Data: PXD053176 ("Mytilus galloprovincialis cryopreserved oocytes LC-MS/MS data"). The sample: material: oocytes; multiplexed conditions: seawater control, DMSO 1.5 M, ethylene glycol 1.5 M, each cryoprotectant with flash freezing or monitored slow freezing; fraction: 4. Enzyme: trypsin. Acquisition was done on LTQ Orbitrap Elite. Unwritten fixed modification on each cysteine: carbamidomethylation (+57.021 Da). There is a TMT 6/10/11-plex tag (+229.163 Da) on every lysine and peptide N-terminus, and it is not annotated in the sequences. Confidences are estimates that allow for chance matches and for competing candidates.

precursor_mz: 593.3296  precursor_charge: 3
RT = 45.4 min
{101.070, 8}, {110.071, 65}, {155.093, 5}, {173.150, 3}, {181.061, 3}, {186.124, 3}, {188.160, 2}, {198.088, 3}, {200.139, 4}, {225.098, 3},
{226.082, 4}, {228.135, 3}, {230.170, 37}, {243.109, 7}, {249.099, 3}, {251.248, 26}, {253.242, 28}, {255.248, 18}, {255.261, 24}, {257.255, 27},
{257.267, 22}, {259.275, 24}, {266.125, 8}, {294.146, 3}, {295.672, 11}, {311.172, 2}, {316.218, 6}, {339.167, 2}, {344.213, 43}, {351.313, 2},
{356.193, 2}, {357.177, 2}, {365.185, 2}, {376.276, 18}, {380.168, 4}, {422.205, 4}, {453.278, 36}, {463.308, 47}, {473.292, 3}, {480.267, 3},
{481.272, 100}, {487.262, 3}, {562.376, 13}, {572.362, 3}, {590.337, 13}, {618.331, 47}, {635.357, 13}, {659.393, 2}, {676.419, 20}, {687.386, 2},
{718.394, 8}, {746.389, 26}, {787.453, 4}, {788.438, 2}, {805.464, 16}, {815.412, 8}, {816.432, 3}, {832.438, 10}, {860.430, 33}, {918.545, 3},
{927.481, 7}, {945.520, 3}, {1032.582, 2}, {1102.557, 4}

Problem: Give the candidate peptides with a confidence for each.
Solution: NHHQNLENVSK
Confidence: secure

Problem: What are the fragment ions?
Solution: 101.070 (Q immonium), 110.071 (H immonium), 200.139 (int(NL-CO)), 228.135 (int(NL)), 230.170 (tag ion), 243.109 (int(QN)), 266.125 (int(HQ)), 316.218 (a1), 339.167 (int(NLE-H2O)), 344.213 (b1), 356.193 (int(QNL)), 357.177 (int(NLE)), 365.185 (b4-NH3²⁺), 376.276 (y1), 380.168 (int(HQN)), 422.205 (b5-NH3²⁺), 453.278 (a2), 463.308 (y2), 481.272 (b2), 487.262 (b6²⁺), 562.376 (y3), 590.337 (a3), 618.331 (b3), 659.393 (y4-NH3), 676.419 (y4), 718.394 (a4), 746.389 (b4), 787.453 (y5-H2O), 788.438 (y5-NH3), 805.464 (y5), 832.438 (a5), 860.430 (b5), 918.545 (y6), 1032.582 (y7), 1102.557 (b7)

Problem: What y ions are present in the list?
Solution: y1, y2, y3, y4, y5, y6 and y7.

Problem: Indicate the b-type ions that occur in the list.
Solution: b1, b2, b3, b4, b5, b6 and b7.

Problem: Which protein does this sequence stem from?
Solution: Filamin (MGAL_10B000650, A0A8B6DL76), residues 81 to 91.